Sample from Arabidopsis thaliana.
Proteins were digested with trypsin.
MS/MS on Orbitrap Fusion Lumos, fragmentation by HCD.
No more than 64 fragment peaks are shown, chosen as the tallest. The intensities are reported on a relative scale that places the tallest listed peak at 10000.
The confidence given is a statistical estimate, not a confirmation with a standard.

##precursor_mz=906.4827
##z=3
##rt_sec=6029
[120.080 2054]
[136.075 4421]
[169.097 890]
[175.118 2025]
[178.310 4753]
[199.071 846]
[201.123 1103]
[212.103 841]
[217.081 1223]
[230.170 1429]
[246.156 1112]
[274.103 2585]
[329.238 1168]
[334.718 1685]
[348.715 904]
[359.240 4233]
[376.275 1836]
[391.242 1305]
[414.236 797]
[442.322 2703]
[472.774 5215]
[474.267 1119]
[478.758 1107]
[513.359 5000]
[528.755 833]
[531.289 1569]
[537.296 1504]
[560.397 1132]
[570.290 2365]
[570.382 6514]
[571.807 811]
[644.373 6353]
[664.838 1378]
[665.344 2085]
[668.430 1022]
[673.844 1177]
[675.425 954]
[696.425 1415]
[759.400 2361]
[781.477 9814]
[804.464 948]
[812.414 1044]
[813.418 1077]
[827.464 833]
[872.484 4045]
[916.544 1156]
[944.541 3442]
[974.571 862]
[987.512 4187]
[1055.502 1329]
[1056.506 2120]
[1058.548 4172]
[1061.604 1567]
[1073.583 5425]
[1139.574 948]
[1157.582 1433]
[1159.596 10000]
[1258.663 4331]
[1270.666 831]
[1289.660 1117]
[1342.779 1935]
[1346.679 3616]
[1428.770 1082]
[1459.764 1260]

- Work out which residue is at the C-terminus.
  R (arginine).

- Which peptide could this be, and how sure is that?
  [TMT6plex]-VLAGPNYESEGLVTADLDLGDIAR [very high, 99%]

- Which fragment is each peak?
  175.118 → y1
246.156 → y2
359.240 → y3
474.267 → y4
531.289 → y5
644.373 → y6
759.400 → y7
872.484 → y8
987.512 → y9
1058.548 → y10
1159.596 → y11
1258.663 → y12
1428.770 → y14
329.238 → b1
442.322 → b2
513.359 → b3
570.382 → b4
781.477 → b6
944.541 → b7
1073.583 → b8
1289.660 → b10
1346.679 → b11
1459.764 → b12
916.544 → a7
199.071 → ES-H2O internal
201.123 → VT internal
212.103 → PN internal
217.081 → ES internal
274.103 → SEG internal
136.075 → imm. Y
230.170 → whole tag

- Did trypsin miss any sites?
  No site was missed.